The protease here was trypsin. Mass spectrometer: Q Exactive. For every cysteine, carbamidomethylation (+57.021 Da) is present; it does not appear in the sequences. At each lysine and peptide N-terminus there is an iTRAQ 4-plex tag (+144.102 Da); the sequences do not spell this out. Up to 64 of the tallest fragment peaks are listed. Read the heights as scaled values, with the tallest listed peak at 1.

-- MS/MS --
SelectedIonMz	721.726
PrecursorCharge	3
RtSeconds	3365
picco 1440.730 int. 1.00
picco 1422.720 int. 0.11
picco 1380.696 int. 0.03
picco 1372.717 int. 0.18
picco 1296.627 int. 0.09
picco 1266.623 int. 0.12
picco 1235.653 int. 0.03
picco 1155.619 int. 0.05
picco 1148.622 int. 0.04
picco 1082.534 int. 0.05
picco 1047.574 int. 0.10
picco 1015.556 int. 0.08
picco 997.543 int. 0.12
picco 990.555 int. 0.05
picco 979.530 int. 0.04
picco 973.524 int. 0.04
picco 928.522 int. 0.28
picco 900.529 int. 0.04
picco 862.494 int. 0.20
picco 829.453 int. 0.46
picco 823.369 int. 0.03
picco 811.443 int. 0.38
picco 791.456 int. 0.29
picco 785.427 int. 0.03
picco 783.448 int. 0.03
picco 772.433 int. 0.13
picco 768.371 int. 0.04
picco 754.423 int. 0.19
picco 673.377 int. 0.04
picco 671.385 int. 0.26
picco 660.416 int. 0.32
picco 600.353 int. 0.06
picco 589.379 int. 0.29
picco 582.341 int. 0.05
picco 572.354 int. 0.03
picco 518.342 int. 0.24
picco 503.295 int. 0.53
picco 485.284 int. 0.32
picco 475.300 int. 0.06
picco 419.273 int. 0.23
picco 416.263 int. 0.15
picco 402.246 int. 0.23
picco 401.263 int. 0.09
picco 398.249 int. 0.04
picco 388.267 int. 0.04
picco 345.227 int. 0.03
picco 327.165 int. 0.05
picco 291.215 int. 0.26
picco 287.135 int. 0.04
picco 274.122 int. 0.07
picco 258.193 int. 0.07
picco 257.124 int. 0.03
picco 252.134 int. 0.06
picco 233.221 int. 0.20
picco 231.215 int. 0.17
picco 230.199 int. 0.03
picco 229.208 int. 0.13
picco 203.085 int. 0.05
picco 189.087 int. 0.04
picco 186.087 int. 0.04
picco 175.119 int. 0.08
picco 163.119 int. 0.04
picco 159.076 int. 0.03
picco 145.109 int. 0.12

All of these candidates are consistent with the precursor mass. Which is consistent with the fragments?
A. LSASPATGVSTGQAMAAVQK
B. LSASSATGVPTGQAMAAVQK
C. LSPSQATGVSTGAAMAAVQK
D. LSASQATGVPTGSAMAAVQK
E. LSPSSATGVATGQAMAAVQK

A: LSASPATGVSTGQAMAAVQK. Matching the b and y ions to the spectrum gives 22 for A, 16 for B, 12 for C, 12 for D and 14 for E.

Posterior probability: 99%
Annotation: 145.109 is whole tag, 159.076 is SA internal, 186.087 is GQ internal, 189.087 is ST internal, 203.085 is AM internal, 230.199 is a1, 257.124 is GQA internal, 258.193 is b1, 274.122 is AMA internal, 287.135 is TGQ internal, 291.215 is y1, 327.165 is ASPA internal, 345.227 is b2, 388.267 is a3, 398.249 is b3-H2O, 401.263 is y2-H2O, 402.246 is y2-NH3, 416.263 is b3, 419.273 is y2, 475.300 is a4, 485.284 is b4-H2O, 503.295 is b4, 518.342 is y3, 572.354 is y4-NH3, 582.341 is b5-H2O, 589.379 is y4, 600.353 is b5, 660.416 is y5, 671.385 is b6, 754.423 is b7-H2O, 772.433 is b7, 791.456 is y6, 811.443 is b8-H2O, 829.453 is b8, 862.494 is y7, 900.529 is a9, 928.522 is b9, 973.524 is y8-NH3, 990.555 is y8, 997.543 is b10-H2O, 1015.556 is b10, 1047.574 is y9, 1148.622 is y10, 1155.619 is b12-H2O, 1235.653 is y11, 1372.717 is b14